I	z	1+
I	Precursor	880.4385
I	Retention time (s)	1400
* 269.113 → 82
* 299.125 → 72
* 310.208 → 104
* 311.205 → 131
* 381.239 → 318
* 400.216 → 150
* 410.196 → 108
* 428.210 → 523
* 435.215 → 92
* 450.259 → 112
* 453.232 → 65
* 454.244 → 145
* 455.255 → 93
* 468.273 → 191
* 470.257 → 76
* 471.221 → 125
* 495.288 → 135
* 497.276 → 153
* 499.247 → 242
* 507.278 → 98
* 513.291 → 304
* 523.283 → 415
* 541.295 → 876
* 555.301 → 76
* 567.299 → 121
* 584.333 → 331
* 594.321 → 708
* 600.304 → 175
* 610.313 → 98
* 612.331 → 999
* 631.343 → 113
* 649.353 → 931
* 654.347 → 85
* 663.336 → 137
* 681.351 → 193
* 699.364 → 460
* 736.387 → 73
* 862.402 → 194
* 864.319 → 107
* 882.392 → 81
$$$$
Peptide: SGSPVLASY
Estimated probability: 0.99
PTMs: none
Chemical formula: C39H61N9O14
Mass error: -2.9 ppm
Source protein: Coiled-coil domain-containing protein 92 (CCDC92, Q53HC0)
Protein positions: 181-189
Precursor neutral mass: 879.431 Da
Order not fixed by the main ion series: S1-G2, P4-V5
Fragment matches: 269.113 is y2; 453.232 is y4; 649.353 is y6; 736.387 is y7; 428.210 is b5; 541.295 is b6; 612.331 is b7; 699.364 is b8; 435.215 is y4-H2O; 631.343 is y6-H2O; 523.283 is b6-H2O; 594.321 is b7-H2O; 681.351 is b8-H2O; 400.216 is a5; 584.333 is a7; 310.208 is int. PVL; 468.273 is int. PVLAS

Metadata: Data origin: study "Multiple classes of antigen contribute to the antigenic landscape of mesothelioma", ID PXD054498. Source species: Homo sapiens. Experimental condition: material: pleural effusion cells; clinical group: epithelioid malignant pleural mesothelioma; extract: HLA class I peptides (W6/32 immunoprecipitation). The peptides were analyzed without enzymatic digestion. The instrument was Bruker Daltonics timsTOF series.